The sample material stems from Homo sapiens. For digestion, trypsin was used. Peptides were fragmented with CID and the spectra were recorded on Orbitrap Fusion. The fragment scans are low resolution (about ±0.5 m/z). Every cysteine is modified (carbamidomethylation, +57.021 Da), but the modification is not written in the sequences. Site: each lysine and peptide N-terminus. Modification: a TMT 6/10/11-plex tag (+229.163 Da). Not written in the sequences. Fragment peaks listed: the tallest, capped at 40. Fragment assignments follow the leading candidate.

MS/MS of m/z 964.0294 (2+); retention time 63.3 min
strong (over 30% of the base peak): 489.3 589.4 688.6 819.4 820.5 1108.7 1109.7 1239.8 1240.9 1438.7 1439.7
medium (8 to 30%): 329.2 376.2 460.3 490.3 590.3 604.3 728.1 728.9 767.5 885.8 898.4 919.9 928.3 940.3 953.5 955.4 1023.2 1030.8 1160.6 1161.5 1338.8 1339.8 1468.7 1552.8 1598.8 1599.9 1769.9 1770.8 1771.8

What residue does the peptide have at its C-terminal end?
K (lysine).

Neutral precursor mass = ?
1926.044 Da = 2 × (m/z − 1.00728).

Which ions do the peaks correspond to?
376.2: y1 +K | 489.3: y2 +L | 604.3: y3 +D | 767.5: y4 +Y | 898.4: y5 +M | 1108.7: y7 +PL | 1239.8: y8 +M | 1338.8: y9 +V | 1598.8: y11 +ME | 329.2: b1 +V | 460.3: b2 +M | 589.4: b3 +E | 688.6: b4 +V | 819.4: b5 +M | 1160.6: b8 +PLM | 1438.7: b10 +YD | 490.3: y2 isotope | 590.3: b3 isotope | 1109.7: y7 isotope | 1240.9: y8 isotope | 1439.7: b10 isotope

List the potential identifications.
#1 VMEVMPLMYDLK [0.99]

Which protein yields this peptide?
Pyruvate dehydrogenase phosphatase regulatory subunit, mitochondrial (PDPR, Q8NCN5), residues 434 to 445.

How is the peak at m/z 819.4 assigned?
m/z 819.4 represents b5, namely the first 5 residues (VMEVM), charge 1+.

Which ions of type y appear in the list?
y1, y2, y3, y4, y5, y7, y8, y9 and y11.